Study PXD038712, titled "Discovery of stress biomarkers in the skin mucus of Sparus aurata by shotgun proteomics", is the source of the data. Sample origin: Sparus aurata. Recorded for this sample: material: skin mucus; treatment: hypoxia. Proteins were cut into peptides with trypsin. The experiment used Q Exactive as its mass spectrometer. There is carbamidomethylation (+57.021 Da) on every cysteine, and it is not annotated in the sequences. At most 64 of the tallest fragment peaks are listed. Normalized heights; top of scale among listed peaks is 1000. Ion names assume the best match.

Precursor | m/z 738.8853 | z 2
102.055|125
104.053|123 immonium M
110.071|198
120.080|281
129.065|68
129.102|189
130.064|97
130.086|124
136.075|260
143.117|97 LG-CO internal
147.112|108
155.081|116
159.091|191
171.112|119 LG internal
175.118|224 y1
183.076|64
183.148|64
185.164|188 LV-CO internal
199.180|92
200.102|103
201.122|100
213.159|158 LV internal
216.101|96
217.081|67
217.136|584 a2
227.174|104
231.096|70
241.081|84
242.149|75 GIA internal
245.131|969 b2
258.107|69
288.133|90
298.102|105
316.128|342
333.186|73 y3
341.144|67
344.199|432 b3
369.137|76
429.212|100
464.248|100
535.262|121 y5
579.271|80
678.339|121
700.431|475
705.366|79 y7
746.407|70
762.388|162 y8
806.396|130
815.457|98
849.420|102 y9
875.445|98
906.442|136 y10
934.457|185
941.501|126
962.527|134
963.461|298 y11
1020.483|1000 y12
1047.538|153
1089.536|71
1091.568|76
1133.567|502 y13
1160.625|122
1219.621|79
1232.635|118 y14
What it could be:
* MLVLGGGSGGIAMSAR (prob. 0.99)
Chemical formula: C61H109N19O19S2
Theoretical neutral mass: 1475.7589 Da
Protein's organism: Sparus aurata
Measured neutral mass: 1475.756 Da